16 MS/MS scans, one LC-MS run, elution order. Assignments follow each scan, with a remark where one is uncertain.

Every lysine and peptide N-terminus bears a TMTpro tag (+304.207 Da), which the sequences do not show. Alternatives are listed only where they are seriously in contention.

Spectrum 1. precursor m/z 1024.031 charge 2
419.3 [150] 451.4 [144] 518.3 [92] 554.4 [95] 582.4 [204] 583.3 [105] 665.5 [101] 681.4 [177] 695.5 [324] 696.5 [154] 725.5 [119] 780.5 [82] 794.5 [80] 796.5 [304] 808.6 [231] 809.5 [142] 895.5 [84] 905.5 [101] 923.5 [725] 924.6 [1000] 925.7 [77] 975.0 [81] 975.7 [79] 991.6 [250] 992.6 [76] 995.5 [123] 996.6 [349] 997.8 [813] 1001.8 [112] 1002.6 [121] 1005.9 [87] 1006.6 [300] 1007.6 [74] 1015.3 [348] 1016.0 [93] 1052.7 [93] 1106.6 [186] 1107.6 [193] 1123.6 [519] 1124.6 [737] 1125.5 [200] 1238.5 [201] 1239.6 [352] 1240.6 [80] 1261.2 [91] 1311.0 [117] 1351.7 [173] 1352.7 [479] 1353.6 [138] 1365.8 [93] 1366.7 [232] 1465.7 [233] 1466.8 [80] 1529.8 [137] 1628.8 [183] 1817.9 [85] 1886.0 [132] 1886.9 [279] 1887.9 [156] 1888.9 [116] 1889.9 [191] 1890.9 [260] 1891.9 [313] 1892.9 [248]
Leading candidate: NYILDQ(+0.98)TNVYGSAQR
Confidence in the match: 0.65
Competing matches: NYILDQTN(+0.98)VYGSAQR (confidence 0.30)
Too few site-determining ions to place the modification firmly.
Peak annotations, taking the likeliest candidate:
419.3 b1
518.3 y5
554.4 a2
582.4 b2
583.3 b2+i
681.4 y6
695.5 b3
696.5 b3+i
780.5 a4 or y7
808.6 b4
809.5 b4+i
895.5 a5
905.5 b5-H2O
923.5 b5
995.5 y9
1015.3 p-H2O²⁺
1052.7 b6
1106.6 y10-H2O
1107.6 y10-NH3
1124.6 y10
1125.5 y10+i
1239.6 y11
1240.6 y11+i
1352.7 y12
1353.6 y12+i
1366.7 b9
1465.7 y13
1466.8 y13+i
1529.8 b10
1628.8 y14

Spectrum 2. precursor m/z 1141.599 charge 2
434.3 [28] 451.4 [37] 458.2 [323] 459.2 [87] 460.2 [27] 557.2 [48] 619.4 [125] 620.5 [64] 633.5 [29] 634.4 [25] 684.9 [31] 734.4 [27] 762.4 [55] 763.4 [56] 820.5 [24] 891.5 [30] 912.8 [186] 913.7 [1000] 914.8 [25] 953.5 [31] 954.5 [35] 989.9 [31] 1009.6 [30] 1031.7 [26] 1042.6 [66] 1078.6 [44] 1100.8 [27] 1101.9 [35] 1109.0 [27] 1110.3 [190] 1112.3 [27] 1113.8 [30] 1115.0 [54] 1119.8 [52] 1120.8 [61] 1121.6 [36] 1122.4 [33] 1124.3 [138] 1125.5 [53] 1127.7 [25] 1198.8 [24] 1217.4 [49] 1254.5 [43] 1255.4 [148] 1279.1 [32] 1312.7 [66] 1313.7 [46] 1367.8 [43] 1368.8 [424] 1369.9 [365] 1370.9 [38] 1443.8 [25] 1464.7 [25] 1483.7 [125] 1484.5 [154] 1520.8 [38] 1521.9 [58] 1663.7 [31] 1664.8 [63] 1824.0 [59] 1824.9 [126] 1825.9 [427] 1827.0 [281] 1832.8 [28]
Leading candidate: EGAAEGPLDPSGYN(+0.98)PAK
Confidence in the match: 0.55
Peak annotations:
451.4 y1
619.4 y3
620.5 y3+i
633.5 b4
762.4 b5
954.5 y6
1367.8 b12-H2O
1663.7 b14

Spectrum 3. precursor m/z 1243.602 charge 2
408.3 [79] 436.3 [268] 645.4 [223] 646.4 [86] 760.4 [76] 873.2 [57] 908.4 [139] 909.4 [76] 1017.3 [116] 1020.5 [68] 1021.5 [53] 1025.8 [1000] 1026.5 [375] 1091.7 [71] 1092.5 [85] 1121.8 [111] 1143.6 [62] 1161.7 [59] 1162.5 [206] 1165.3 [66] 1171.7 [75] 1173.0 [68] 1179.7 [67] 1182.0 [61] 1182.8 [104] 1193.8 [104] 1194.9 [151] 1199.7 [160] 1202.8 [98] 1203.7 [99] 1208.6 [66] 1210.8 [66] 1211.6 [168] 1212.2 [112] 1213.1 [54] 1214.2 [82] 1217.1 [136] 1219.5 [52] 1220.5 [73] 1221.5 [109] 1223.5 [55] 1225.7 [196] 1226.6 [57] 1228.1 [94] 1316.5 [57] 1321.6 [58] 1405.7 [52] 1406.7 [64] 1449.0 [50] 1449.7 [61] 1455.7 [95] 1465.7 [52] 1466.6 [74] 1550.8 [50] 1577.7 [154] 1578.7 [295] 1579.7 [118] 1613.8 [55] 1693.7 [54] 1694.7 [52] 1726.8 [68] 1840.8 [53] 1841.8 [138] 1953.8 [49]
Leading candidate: MPPYDEQTQ(+0.98)AFIDAAQEAR
Confidence in the match: 0.85
Peak annotations:
408.3 a1
436.3 b1
645.4 y6
646.4 y6+i
760.4 y7
908.4 b5
909.4 b5+i
1020.5 y9
1021.5 y9+i
1025.8 y18²⁺
1220.5 y11
1321.6 y12
1466.6 b10
1578.7 y14
1579.7 y14+i
1613.8 b11
1693.7 y15
1694.7 y15+i
1726.8 b12
1841.8 b13
1953.8 y17

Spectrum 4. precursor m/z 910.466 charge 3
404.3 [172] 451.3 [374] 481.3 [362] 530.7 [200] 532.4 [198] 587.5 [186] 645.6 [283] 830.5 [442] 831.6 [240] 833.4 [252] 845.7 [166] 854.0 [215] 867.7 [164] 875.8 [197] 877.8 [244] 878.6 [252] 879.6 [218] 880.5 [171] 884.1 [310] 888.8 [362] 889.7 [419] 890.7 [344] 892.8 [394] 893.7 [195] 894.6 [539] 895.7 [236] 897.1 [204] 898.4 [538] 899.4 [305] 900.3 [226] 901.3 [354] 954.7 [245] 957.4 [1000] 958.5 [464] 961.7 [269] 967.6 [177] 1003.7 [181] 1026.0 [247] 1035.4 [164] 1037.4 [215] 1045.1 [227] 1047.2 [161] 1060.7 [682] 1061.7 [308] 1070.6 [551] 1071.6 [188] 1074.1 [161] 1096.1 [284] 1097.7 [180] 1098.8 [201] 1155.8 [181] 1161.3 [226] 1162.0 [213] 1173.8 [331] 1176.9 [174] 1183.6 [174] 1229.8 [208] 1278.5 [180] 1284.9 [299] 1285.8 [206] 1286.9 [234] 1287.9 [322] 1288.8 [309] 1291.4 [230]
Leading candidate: QVLGQMVIDEELLGD(-18.01)GHSYSPR
Confidence in the match: 0.55
Competing matches: QVLGQMVIDEELLGDGHS(-18.01)YSPR (confidence 0.10); QVLGQMVIDEELLGDGHSYS(-18.01)PR (confidence 0.10)
Too few site-determining ions to place the modification firmly.
Peak annotations, taking the likeliest candidate:
481.3 y13³⁺ or b6²⁺
532.4 b2
645.6 b3
830.5 b12²⁺ or b5
957.4 y9
958.5 y9+i
961.7 b6
1060.7 b7
1061.7 b7+i
1070.6 y10
1071.6 y10+i
1155.8 b8-H2O
1173.8 b8
1183.6 y11
1229.8 b20²⁺
1278.5 b21²⁺

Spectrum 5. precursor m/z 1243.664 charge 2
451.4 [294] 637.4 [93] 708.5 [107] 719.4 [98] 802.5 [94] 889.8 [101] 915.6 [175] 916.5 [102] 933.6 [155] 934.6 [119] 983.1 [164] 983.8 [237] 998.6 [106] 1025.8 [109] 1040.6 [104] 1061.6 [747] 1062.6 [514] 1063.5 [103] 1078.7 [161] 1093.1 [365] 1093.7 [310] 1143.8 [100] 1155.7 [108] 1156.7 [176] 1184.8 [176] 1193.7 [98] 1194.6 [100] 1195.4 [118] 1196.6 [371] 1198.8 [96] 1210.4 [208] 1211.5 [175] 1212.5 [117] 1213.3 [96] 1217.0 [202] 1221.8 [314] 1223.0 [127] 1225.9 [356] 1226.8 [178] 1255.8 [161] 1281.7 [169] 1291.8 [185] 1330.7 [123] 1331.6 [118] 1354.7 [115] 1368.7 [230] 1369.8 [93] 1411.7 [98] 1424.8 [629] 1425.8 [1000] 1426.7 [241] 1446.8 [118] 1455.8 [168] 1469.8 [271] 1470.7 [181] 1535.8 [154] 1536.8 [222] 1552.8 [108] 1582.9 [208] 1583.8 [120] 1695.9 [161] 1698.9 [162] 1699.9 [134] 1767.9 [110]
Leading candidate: GDLETLQ(+0.98)PGDDVEFTIK
Confidence in the match: 0.45
Competing matches: GDLETLQPGDDVEFTIK via the M+1 peak (confidence 0.20)
The extra dalton could be deamidation or an isotope peak.
Peak annotations, taking the likeliest candidate:
451.4 y1
719.4 b4
802.5 b5-H2O
915.6 b6-H2O
916.5 b6-H2O+i
933.6 b6
934.6 b6+i
1040.6 y6
1155.7 y7
1198.8 b9-H2O
1424.8 y10
1446.8 b11
1535.8 y11-H2O
1536.8 y11-NH3
1767.9 y13

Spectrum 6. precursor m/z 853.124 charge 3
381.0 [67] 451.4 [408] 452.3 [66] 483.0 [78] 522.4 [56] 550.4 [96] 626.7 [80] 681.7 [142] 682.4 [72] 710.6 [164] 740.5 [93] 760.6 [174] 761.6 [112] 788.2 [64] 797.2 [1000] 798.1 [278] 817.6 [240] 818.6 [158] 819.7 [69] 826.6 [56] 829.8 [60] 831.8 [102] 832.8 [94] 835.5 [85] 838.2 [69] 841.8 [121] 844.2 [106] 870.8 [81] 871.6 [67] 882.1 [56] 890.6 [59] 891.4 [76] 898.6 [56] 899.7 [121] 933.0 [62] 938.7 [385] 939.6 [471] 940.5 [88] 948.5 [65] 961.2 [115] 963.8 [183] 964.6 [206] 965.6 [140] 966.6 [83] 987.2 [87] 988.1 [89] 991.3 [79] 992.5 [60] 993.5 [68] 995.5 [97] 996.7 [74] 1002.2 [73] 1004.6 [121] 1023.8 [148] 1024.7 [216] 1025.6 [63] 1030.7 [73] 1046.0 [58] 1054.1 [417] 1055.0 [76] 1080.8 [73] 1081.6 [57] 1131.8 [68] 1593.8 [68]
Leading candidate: YEDAYQYQ(+0.98)NIFGPLVK
Confidence in the match: 0.30
Competing matches: YEDAYQYQN(+0.98)IFGPLVK (confidence 0.25); YEDAYQ(+0.98)YQNIFGPLVK (confidence 0.25)
Too few site-determining ions to place the modification firmly.
Peak annotations, taking the likeliest candidate:
381.0 y4²⁺
451.4 y1
452.3 y1+i
483.0 y6²⁺
550.4 y2
760.6 y4
797.2 b10²⁺
817.6 y5
818.6 y5+i
870.8 b11²⁺
890.6 b12-H2O²⁺
899.7 b12²⁺
938.7 b13-H2O²⁺
964.6 y6
965.6 y6+i
995.5 b14-H2O²⁺
1004.6 b14²⁺
1054.1 b15²⁺
1593.8 b10

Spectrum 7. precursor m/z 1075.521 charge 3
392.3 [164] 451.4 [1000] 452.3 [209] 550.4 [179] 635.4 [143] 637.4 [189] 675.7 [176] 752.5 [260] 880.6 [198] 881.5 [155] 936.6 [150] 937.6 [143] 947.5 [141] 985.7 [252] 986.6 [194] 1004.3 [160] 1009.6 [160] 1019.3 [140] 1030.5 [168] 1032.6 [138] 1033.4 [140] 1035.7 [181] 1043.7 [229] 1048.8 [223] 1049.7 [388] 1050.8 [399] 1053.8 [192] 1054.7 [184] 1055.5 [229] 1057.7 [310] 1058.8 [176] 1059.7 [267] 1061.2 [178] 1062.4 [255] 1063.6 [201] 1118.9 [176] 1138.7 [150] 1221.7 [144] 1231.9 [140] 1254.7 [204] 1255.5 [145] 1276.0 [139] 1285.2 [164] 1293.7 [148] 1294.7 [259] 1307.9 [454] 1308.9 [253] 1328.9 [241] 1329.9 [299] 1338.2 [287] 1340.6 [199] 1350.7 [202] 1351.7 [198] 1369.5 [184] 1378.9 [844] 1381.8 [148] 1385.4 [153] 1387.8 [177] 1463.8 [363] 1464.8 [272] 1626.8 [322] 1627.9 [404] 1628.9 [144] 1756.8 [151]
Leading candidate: SPWNFLGDELYEQ(+0.98)SDEEQDSVK
Confidence in the match: 0.60
Competing matches: SPWNFLGDELYEQSDEEQDSVK via the M+1 peak (confidence 0.20); SPWN(+0.98)FLGDELYEQSDEEQDSVK (confidence 0.10)
Peak annotations, taking the likeliest candidate:
392.3 b1
451.4 y1
452.3 y1+i
550.4 y2
637.4 y3
752.5 y4
880.6 y5
936.6 b5
1009.6 y6
1032.6 b6-NH3
1049.7 b6
1138.7 y7
1221.7 b8
1276.0 y19²⁺
1294.7 b19²⁺
1338.2 b20²⁺
1340.6 y9
1350.7 b9
1351.7 b9+i
1378.9 b21-H2O²⁺
1387.8 b21²⁺
1463.8 b10
1464.8 b10+i
1626.8 b11
1627.9 b11+i

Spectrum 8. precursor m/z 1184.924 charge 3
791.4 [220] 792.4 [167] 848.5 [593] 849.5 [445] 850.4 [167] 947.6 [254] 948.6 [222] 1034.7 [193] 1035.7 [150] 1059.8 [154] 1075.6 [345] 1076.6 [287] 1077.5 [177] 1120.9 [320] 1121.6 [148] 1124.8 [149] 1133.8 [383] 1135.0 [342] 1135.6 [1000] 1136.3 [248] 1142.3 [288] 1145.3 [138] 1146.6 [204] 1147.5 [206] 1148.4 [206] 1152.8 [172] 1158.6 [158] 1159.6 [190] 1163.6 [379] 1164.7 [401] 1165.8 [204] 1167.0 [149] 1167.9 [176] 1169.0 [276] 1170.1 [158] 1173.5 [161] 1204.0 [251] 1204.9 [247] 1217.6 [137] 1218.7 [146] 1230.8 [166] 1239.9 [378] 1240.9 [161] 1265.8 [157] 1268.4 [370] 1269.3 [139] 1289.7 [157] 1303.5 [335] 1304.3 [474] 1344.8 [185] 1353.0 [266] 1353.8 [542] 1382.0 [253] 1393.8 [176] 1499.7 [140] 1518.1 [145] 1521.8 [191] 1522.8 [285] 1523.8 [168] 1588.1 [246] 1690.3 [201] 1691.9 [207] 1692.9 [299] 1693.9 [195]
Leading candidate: FLLQEVETQEGLGDAEAEAAAGAVGGGGTSAWR via the M+1 peak
Confidence in the match: 0.30
Competing matches: FLLQ(+0.98)EVETQEGLGDAEAEAAAGAVGGGGTSAWR (confidence 0.30); FLLQEVETQ(+0.98)EGLGDAEAEAAAGAVGGGGTSAWR (confidence 0.25)
Peak annotations, taking the likeliest candidate:
791.4 y8
848.5 y9
947.6 y10
1034.7 b6
1035.7 b6+i
1075.6 y12
1076.6 y12+i
1146.6 y13
1163.6 b7
1204.0 b20²⁺
1217.6 y14
1303.5 b23²⁺
1353.0 b24²⁺
1521.8 b10
1691.9 b12

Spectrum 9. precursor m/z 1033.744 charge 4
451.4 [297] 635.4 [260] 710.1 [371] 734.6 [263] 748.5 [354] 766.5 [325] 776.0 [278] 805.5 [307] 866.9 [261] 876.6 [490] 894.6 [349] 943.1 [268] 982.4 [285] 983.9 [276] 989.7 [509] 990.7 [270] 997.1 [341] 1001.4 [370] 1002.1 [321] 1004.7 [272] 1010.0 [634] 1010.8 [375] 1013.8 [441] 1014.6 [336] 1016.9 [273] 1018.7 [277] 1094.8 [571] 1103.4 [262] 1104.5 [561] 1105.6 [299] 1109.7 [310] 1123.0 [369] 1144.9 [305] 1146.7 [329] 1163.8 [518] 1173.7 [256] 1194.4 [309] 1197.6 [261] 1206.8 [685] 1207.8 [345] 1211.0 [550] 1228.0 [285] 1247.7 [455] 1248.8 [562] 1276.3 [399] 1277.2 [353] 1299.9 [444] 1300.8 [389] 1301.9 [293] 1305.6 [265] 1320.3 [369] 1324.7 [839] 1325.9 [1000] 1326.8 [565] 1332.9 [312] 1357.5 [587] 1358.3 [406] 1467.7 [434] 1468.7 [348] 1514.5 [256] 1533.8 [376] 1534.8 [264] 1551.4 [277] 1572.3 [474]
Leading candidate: EGSGIGAIDSNLDWSHN(+0.98)FTNMLGYTDHQFTELTR
Confidence in the match: 0.65
Competing matches: EGSGIGAIDSNLDWSHNFTN(+0.98)MLGYTDHQFTELTR (confidence 0.15); EGSGIGAIDSNLDWSHNFTNMLGYTDHQFTELTR via the M+1 peak (confidence 0.10)
Peak annotations, taking the likeliest candidate:
635.4 b4
734.6 y12²⁺
748.5 b5
766.5 y6
776.0 y19³⁺
805.5 b6
876.6 b7
894.6 y7
989.7 b8
990.7 b8+i
1103.4 b18²⁺
1104.5 b9
1105.6 b9+i
1146.7 y9
1163.8 y19²⁺
1173.7 b10-H2O
1211.0 b20²⁺
1247.7 y10
1248.8 b31³⁺
1305.6 b11
1320.3 b33³⁺
1357.5 y22²⁺
1467.7 y12
1468.7 y12+i
1514.5 y25²⁺
1533.8 b13
1534.8 b13+i
1551.4 b26²⁺
1572.3 y26²⁺

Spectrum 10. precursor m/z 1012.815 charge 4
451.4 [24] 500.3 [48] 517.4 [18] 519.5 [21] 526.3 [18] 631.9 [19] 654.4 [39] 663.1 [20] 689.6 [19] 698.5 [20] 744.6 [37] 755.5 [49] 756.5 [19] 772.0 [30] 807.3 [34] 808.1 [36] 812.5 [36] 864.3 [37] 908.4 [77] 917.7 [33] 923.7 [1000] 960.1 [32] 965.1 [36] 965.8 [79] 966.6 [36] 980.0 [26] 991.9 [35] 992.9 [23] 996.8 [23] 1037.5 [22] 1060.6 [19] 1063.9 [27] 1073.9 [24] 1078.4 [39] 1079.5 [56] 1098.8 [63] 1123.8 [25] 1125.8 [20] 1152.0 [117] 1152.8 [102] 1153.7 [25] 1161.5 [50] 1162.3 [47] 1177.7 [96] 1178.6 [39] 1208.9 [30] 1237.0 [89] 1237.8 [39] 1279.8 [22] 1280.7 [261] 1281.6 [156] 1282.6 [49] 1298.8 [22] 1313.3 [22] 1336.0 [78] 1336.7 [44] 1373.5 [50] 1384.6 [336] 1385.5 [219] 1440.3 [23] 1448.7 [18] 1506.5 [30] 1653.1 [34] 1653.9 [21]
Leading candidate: YSVTGPGADQPPTGIFIINPISGQ(+0.98)LSVTKPLDR
Confidence in the match: 0.15
Competing matches: YSVTGPGADQ(+0.98)PPTGIFIINPISGQLSVTKPLDR (confidence 0.15); YSVTGPGADQPPTGIFIIN(+0.98)PISGQLSVTKPLDR (confidence 0.10)
Too few site-determining ions to place the modification firmly.
Peak annotations, taking the likeliest candidate:
500.3 y4
654.4 b3
755.5 b4
756.5 b4+i
812.5 b5
923.7 y23³⁺
1037.5 b8
1152.0 y18²⁺
1208.9 y19²⁺
1237.0 y20²⁺
1280.7 b10
1281.6 b10+i
1384.6 y23²⁺
1506.5 y25²⁺

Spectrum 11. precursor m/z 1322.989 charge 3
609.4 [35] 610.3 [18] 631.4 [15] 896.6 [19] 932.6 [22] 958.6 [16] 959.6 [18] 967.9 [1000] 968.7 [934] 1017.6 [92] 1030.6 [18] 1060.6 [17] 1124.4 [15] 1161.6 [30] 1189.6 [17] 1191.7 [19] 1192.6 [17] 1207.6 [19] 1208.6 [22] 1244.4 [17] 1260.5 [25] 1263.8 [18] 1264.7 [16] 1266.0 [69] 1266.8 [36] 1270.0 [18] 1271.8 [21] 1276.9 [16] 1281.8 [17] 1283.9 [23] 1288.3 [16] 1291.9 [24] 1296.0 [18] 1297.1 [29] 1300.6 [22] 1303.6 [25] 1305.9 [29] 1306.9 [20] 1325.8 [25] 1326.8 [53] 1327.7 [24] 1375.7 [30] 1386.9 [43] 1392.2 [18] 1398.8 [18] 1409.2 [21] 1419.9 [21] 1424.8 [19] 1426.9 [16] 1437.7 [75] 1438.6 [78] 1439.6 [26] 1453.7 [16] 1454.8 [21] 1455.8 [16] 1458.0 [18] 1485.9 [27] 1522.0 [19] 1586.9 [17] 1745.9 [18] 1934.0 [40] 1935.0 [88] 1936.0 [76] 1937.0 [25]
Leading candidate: DEQDGASAETEPWAAAVPPEWVPIIQQDIQSQR via the M+1 peak
Confidence in the match: 0.25
Competing matches: DEQDGASAETEPWAAAVPPEWVPIIQQ(+0.98)DIQSQR (confidence 0.10); DEQDGASAETEPWAAAVPPEWVPIIQ(+0.98)QDIQSQR (confidence 0.10); DEQ(+0.98)DGASAETEPWAAAVPPEWVPIIQQDIQSQR (confidence 0.05)
Peak annotations, taking the likeliest candidate:
967.9 y16²⁺ or b16²⁺
1271.8 b21²⁺
1325.8 y11
1437.7 b11
1438.6 b11+i

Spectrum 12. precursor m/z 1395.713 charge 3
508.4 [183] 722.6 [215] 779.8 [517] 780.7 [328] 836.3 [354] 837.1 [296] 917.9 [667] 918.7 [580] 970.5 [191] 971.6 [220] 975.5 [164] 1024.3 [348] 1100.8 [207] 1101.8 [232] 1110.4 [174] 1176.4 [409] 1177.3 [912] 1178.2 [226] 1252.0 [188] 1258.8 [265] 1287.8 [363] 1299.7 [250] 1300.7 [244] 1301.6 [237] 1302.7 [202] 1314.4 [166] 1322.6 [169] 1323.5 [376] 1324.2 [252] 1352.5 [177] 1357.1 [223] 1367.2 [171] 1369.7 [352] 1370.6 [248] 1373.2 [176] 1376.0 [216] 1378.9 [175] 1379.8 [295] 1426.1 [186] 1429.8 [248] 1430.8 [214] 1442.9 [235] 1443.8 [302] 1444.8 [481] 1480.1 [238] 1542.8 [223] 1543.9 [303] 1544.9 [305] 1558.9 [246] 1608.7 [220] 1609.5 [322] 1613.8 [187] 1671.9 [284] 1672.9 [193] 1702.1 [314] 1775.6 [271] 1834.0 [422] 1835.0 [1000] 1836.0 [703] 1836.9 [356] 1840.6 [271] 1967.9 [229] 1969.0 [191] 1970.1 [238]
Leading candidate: KSDLFQ(+0.98)DDLYPDTAGPEAALEAEEWFEGK
Confidence in the match: 0.65
Peak annotations:
508.4 y2
722.6 b7²⁺
779.8 b8²⁺
836.3 b9²⁺
917.9 b10²⁺
970.5 y5
1024.3 b12²⁺
1110.4 b14²⁺
1176.4 y19²⁺
1252.0 b17²⁺
1299.7 y8
1300.7 y8+i
1314.4 y21²⁺
1322.6 b19²⁺
1443.8 b7 or b21²⁺
1543.9 b23²⁺
1558.9 b8
1608.7 b24²⁺
1671.9 b9
1672.9 b9+i
1835.0 b10
1836.0 b10+i

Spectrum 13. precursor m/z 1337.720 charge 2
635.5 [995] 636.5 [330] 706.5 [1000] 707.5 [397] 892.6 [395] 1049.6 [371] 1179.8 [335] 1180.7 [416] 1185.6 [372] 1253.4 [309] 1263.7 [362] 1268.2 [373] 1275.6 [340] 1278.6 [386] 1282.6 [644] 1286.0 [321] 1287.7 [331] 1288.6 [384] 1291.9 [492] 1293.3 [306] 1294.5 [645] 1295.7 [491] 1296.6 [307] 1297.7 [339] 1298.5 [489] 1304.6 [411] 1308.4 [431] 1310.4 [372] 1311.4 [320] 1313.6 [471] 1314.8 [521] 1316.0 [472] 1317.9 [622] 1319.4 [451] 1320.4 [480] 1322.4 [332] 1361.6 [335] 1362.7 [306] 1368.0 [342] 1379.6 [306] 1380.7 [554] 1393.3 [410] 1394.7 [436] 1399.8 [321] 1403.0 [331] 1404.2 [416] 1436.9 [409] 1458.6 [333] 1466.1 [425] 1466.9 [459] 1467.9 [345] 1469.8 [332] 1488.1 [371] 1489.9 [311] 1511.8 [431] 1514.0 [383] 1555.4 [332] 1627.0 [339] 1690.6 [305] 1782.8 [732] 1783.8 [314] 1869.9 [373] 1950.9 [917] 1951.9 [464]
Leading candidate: DSWN(+0.98)AGIMTVMSALSVAPSK
Confidence in the match: 0.70
Peak annotations:
635.5 y3
636.5 y3+i
706.5 y4
707.5 y4+i
892.6 y6
1049.6 b7
1180.7 b8
1263.7 b9-H2O
1380.7 b10
1511.8 b11
1782.8 b14
1783.8 b14+i
1869.9 b15

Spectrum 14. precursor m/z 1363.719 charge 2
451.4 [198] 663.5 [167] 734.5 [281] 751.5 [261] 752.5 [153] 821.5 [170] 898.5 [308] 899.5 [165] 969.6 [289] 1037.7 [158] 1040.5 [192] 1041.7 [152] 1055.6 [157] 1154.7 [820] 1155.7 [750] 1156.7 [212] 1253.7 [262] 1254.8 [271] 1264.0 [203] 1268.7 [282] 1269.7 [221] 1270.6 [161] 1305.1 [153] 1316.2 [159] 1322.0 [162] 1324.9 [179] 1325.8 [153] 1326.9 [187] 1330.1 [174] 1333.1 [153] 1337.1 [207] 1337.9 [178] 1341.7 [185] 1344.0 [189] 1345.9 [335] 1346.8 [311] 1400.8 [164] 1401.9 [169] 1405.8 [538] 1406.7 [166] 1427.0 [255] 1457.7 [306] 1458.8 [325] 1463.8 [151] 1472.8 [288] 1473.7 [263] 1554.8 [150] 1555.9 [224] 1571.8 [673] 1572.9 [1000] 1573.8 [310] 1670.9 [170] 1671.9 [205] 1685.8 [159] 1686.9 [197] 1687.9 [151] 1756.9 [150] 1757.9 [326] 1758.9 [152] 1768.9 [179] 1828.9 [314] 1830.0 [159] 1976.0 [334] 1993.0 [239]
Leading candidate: MNLASSFVNGFVN(+0.98)AAFGQDK
Confidence in the match: 0.80
Competing matches: MNLASSFVN(+0.98)GFVNAAFGQDK (confidence 0.10)
Peak annotations, taking the likeliest candidate:
451.4 y1
663.5 b3
734.5 b4
751.5 y4
752.5 y4+i
821.5 b5
898.5 y5
899.5 y5+i
969.6 y6
1037.7 b7-H2O
1040.5 y7
1041.7 y7+i
1055.6 b7
1154.7 b8
1155.7 y8
1156.7 y8+i
1254.8 y9
1268.7 b9
1269.7 b9+i
1325.8 b10
1458.8 y11
1472.8 b11
1473.7 b11+i
1554.8 y12-H2O or b12-NH3
1555.9 y12-NH3
1571.8 b12
1572.9 y12
1573.8 y12+i
1671.9 y13
1686.9 b13
1687.9 b13+i
1757.9 b14
1758.9 b14+i
1828.9 b15
1830.0 b15+i
1976.0 b16
1993.0 y16

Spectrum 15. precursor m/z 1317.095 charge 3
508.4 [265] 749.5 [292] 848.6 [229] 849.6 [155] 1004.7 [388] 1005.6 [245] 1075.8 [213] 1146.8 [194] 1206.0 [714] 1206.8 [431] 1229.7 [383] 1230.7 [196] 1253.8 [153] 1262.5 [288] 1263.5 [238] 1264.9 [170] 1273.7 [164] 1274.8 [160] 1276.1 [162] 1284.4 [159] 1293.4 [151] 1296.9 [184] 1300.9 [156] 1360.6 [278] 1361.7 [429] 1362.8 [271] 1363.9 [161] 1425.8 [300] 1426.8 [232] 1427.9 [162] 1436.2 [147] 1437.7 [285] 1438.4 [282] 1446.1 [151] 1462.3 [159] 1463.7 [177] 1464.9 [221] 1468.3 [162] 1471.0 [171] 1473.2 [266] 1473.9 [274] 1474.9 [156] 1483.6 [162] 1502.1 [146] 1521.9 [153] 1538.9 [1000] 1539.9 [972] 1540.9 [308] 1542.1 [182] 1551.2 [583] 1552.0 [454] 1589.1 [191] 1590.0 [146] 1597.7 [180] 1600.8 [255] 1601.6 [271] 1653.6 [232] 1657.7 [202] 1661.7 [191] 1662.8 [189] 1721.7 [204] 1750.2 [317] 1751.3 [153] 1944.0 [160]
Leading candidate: GSGLLGSQPQPVIPASVIPEELISQ(+0.98)AQVVLQGK
Confidence in the match: 0.15
Competing matches: GSGLLGSQPQ(+0.98)PVIPASVIPEELISQAQVVLQGK (confidence 0.15); GSGLLGSQPQPVIPASVIPEELISQAQVVLQGK via the M+1 peak (confidence 0.10); GSGLLGSQ(+0.98)PQPVIPASVIPEELISQAQVVLQGK (confidence 0.05)
Peak annotations, taking the likeliest candidate:
508.4 y2
749.5 y4
848.6 y5
849.6 y5+i
1004.7 b8
1005.6 b8+i
1075.8 y7
1146.8 y8
1206.0 y20²⁺
1229.7 b10
1230.7 b10+i
1253.8 y21-H2O²⁺
1362.8 y10
1363.9 y10+i
1425.8 b12
1426.8 b12+i
1437.7 b26²⁺
1473.2 y25²⁺
1502.1 b27²⁺
1521.9 b13-NH3
1538.9 b13
1539.9 b13+i
1551.2 b28²⁺
1589.1 y12
1590.0 y12+i
1657.7 b30²⁺
1721.7 b31²⁺
1750.2 b32²⁺
1944.0 y15

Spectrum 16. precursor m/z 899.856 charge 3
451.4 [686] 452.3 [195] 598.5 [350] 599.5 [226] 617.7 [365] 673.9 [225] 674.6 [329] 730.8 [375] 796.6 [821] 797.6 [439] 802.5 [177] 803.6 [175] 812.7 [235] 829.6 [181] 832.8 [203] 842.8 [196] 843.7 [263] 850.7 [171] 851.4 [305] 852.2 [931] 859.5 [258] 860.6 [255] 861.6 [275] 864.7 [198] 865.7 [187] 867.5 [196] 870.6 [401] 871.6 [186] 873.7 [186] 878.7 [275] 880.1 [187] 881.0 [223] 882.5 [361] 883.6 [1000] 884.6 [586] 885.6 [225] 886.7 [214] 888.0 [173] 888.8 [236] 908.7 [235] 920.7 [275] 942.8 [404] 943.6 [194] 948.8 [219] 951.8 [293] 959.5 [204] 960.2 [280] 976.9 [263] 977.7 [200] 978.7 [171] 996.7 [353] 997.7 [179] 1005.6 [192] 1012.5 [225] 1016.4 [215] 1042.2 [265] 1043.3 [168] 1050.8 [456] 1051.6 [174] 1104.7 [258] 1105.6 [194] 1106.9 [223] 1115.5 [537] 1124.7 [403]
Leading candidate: FLSH(+15.99)SLVELLNQISPTFK
Confidence in the match: 0.65
Peak annotations:
451.4 y1
598.5 y2
617.7 b8²⁺
673.9 b9²⁺
730.8 b10²⁺
796.6 y4
851.4 b12²⁺
883.6 y5
884.6 y5+i
951.8 b14²⁺
996.7 y6
997.7 y6+i
1005.6 b6
1050.8 b16²⁺
1104.7 b7
1105.6 b7+i
1124.7 y7

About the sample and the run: Sampled organism(s): Homo sapiens. Trypsin digestion with RapiGest, TMTpro 16plex labelling, C18 SPE, Accucore150 column 180 min gradient, Orbitrap Fusion Lumos, MS3 TMT with real-time search. Sample details: strain: HEK293T; material: cultured cells; extract: AHA-labelled newly synthesized proteins, streptavidin enrichment. Proteolytic enzyme: trypsin. Mass spectrometer: Orbitrap Fusion Lumos. Fragmentation method: CID. Fragment masses are of low resolution, good to about 0.5 m/z.